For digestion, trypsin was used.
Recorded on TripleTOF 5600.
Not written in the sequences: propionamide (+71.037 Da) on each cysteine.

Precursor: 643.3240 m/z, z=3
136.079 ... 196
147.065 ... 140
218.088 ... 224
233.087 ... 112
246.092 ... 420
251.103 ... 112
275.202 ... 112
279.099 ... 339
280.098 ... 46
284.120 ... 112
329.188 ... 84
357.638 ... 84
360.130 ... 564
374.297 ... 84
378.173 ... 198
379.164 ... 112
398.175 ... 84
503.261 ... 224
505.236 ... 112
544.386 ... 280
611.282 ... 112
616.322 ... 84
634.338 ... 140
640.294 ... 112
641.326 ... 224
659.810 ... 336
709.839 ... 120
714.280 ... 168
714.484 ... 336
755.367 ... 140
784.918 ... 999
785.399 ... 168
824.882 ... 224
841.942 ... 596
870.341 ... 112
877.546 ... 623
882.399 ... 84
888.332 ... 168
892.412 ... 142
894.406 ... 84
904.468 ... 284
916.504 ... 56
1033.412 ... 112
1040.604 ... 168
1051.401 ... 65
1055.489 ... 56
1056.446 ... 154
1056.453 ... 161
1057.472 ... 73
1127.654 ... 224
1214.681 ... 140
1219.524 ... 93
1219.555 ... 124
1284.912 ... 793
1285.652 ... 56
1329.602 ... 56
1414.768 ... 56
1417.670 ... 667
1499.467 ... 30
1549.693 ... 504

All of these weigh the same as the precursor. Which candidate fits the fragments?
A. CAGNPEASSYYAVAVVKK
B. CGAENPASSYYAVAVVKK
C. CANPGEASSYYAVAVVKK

Candidate C. Matches (b and y ions) = 12 for A, 9 for B and 14 for C.

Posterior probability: 0.99
Ions assigned: 246.092: b2, 275.202: y2, 360.130: b3, 544.386: y5, 714.280: b7, 714.484: y7, 784.918: y15^2, 841.942: y16^2, 870.341: b9-H2O, 877.546: y8, 1033.412: b10-H2O, 1040.604: y9, 1051.401: b10, 1127.654: y10, 1214.681: y11, 1414.768: y13